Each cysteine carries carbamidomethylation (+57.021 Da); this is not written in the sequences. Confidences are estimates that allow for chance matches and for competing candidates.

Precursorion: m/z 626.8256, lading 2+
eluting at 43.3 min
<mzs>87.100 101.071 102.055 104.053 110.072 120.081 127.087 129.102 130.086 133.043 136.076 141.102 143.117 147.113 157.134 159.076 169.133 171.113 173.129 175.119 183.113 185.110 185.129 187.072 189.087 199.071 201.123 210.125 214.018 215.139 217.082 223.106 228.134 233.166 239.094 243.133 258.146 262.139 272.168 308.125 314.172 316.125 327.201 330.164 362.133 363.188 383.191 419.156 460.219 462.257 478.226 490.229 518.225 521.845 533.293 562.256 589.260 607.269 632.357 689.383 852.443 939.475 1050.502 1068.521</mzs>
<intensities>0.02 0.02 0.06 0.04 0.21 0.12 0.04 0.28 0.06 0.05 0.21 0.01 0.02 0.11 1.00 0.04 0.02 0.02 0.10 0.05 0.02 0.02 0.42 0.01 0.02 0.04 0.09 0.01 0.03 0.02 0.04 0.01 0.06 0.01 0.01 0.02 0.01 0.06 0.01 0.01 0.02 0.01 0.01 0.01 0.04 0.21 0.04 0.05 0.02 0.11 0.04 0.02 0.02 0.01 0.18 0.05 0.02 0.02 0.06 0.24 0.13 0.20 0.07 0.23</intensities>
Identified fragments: 102.055 E immonium; 129.102 y1-H2O; 130.086 y1-NH3; 136.076 Y immonium; 143.117 VA-CO internal; 147.113 y1; 157.134 a2; 171.113 VA internal; 173.129 VT-CO internal; 183.113 VT-H2O internal; 185.129 b2; 189.087 ES-CO internal; 199.071 ES-H2O internal; 201.123 VT internal; 215.139 IE-CO internal; 217.082 ES internal; 228.134 GVA internal; 243.133 IE internal; 262.139 y2; 308.125 SYG internal; 314.172 b3; 327.201 GVAV internal; 330.164 IES internal; 363.188 y3; 383.191 b4-H2O; 462.257 y4; 533.293 y5; 632.357 y6; 689.383 y7; 852.443 y8; 939.475 y9; 1050.502 y10-H2O; 1068.521 y10
Call: AIESYGVAVTDK (0.99)
Modified residues: none | Molecular formula: C55H89N13O20 | Monoisotopic mass: 1251.6347 Da | Precursor error: +1.6 ppm | Share of listed intensity explained: 80% | Bonds covered: 10 of 11 | Protein match: Transgelin (DPMN_103316, A0A9D4H5V8) | Residues: 105-116 | Measured neutral mass: 1251.637 Da | Stretches of unproven order: A1-I2

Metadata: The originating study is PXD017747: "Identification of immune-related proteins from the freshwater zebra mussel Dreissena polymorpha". Organism(s): Dreissena polymorpha. Enzyme used for proteolysis: trypsin. The experiment used Q Exactive HF as its mass spectrometer.